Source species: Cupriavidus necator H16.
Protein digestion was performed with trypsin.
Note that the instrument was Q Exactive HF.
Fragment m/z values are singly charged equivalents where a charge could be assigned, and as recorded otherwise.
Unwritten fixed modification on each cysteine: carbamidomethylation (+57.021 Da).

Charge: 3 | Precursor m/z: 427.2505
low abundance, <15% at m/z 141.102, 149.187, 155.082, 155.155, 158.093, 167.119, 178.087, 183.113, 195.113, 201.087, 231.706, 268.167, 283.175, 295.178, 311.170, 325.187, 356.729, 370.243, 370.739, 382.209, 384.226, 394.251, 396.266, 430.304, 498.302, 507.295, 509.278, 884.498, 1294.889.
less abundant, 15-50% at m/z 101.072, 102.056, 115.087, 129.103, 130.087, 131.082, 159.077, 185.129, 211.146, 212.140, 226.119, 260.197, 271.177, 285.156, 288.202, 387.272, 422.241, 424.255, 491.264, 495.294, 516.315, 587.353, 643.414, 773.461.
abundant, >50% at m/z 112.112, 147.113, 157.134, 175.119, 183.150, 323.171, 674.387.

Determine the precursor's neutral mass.
Subtract 1.00728 from the m/z and multiply the result by 3: 1278.730 Da.

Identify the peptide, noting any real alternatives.
LAPPQVSAEVLR
Confidence in the match: near certain

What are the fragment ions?
101.072 is Imm-Q, 102.056 is Imm-E, 157.134 is a2, 158.093 is y1-NH3, 167.119 is b2-H2O, 175.119 is y1, 185.129 is b2, 271.177 is y2-NH3, 288.202 is y2, 323.171 is int(PPQ), 325.187 is int(PQV), 370.243 is y3-NH3, 387.272 is y3, 422.241 is int(PPQV), 498.302 is y4-H2O, 507.295 is b5, 516.315 is y4, 587.353 is y5, 674.387 is y6, 773.461 is y7

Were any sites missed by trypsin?
No.

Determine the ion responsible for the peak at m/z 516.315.
Ion: y4. m/z: 516.315. Corresponds to the last 4 residues (EVLR), charge 1+.

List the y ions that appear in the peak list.
y1, y2, y3, y4, y5, y6 and y7.